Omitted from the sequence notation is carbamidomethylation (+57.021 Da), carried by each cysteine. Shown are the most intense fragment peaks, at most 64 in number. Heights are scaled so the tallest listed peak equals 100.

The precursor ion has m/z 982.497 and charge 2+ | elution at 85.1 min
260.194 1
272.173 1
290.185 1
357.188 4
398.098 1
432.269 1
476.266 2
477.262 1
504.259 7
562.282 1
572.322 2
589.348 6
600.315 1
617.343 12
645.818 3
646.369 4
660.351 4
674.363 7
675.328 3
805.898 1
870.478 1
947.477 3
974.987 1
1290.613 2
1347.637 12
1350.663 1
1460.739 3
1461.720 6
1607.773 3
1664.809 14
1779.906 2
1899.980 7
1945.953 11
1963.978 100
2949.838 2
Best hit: WLGFLGPVM[Oxidation]SAEEGDVIK
Posterior probability: 0.99
Runners-up: none close
Chemical formula: C90H138N20O27S
Calculated mass: 1962.9761 Da
Matched intensity: 80%
Observed mass: 1962.979 Da
Order not shown by the fragments: W1-L2, P7-V8, S10-E12, E13-V16, I17-K18
Assigned peaks:
mz,ion
260.194,y2 +IK
660.351,y6
947.477,y9 +SAE
1290.613,y12 +PVM[Oxidation]
645.818,y12 2+
1347.637,y13 +G
1460.739,y14 +L
1607.773,y15 +F
1664.809,y16 +G
357.188,b3 +WLG
504.259,b4 +F
617.343,b5 +L
674.363,b6 +G
870.478,b8 +PV
272.173,a2
589.348,a5
646.369,a6
1963.978,prec

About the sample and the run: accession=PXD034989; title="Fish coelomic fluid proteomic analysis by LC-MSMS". The proteins had been digested by trypsin. Instrument used: timsTOF Pro.